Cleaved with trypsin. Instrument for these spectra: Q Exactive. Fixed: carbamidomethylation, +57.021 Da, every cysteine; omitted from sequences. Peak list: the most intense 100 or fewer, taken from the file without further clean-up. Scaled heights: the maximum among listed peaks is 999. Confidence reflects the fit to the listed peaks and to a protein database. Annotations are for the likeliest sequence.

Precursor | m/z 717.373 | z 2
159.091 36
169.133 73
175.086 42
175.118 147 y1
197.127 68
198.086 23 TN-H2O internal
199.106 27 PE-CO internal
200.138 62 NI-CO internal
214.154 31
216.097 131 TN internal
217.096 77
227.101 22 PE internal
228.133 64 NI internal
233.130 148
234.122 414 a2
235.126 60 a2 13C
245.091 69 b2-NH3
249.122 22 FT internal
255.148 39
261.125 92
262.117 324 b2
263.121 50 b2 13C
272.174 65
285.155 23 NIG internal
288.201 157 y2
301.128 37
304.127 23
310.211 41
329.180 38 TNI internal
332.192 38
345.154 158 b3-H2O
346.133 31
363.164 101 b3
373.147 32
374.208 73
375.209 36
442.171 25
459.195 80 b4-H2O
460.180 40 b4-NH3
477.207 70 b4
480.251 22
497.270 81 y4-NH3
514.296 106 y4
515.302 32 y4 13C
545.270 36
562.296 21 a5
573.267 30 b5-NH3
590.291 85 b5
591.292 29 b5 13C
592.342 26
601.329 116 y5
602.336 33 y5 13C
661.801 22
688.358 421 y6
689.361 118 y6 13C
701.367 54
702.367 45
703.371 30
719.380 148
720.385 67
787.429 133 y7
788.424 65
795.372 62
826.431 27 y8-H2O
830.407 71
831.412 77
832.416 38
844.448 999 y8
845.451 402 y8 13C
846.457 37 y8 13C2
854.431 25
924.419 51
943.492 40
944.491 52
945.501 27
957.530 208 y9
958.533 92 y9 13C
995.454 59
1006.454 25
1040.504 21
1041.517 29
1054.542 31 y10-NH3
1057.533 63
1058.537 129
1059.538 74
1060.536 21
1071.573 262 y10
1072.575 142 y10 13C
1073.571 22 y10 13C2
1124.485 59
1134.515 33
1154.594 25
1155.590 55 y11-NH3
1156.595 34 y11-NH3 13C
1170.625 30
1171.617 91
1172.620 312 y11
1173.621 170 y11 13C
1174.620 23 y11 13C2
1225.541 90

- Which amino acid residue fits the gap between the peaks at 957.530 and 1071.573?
  The interval measures 114.043 and matches asparagine (N), residue mass 114.043.

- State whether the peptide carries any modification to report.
  No.

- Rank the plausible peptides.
  NFTNIGVSSPELR, secure

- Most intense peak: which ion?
  The ion at m/z 844.448 is y8, corresponding to the last 8 residues (GVSSPELR), charge 1+.

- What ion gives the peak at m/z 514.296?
  Ion y4 is the peak at m/z 514.296: the last 4 residues (PELR), charge 1+.

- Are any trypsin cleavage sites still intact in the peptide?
  No, none.

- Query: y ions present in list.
  y1, y2, y4, y5, y6, y7, y8, y9, y10 and y11.